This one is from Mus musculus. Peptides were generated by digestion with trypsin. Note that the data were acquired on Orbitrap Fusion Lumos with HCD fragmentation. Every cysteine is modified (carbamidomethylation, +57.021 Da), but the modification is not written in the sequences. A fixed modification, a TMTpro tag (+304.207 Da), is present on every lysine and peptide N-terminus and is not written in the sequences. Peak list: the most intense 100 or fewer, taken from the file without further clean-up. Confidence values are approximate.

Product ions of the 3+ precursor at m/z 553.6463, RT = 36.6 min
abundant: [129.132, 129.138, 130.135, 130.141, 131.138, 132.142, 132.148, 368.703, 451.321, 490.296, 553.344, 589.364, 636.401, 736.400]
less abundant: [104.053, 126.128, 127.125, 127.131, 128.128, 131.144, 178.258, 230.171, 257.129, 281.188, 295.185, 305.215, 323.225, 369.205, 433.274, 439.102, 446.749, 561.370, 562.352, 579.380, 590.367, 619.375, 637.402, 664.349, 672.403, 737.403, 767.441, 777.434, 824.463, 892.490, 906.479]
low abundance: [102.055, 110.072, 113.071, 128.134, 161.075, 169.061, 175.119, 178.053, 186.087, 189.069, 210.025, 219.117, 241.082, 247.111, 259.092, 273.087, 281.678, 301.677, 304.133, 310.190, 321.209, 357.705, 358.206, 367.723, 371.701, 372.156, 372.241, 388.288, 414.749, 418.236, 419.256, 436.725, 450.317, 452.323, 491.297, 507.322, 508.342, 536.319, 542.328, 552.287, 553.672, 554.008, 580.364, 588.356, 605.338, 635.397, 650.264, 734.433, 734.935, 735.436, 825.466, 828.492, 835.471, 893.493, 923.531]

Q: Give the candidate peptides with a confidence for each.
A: QGVM(ox)VGMGQK
Probability correct: 99%

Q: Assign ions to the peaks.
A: 104.053 [M immonium] | 126.128 [reporter] | 127.125 [reporter] | 127.131 [reporter] | 128.128 [reporter] | 128.134 [reporter] | 129.132 [reporter] | 129.138 [reporter] | 130.135 [reporter] | 130.141 [reporter] | 131.138 [reporter] | 131.144 [reporter] | 132.142 [reporter] | 132.148 [reporter] | 161.075 [GM-CO internal] | 186.087 [GQ internal] | 189.069 [GM internal] | 219.117 [VM(ox)-CO internal] | 247.111 [VM(ox) internal] | 281.678 [y2-NH3²⁺] | 304.133 [GVM(ox) internal] | 305.215 [whole tag] | 310.190 [y3-NH3²⁺] | 433.274 [b1] | 451.321 [y1] | 452.323 [y1 13C] | 490.296 [b2] | 491.297 [b2 13C] | 561.370 [a3] | 562.352 [y2-NH3] | 579.380 [y2] | 589.364 [b3] | 590.367 [b3 13C] | 619.375 [y3-NH3] | 636.401 [y3] | 637.402 [y3 13C] | 672.403 [b4-CH4SO] | 736.400 [b4] | 737.403 [b4 13C] | 767.441 [y4] | 824.463 [y5] | 825.466 [y5 13C] | 828.492 [b6-CH4SO] | 835.471 [b5] | 892.490 [b6] | 893.493 [b6 13C] | 923.531 [y6]

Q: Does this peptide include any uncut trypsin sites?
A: None were missed.

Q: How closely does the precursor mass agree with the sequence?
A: That is an error of +1.8 ppm, since the calculated m/z is 553.6453.

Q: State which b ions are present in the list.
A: b1, b2, b3, b4, b5 and b6.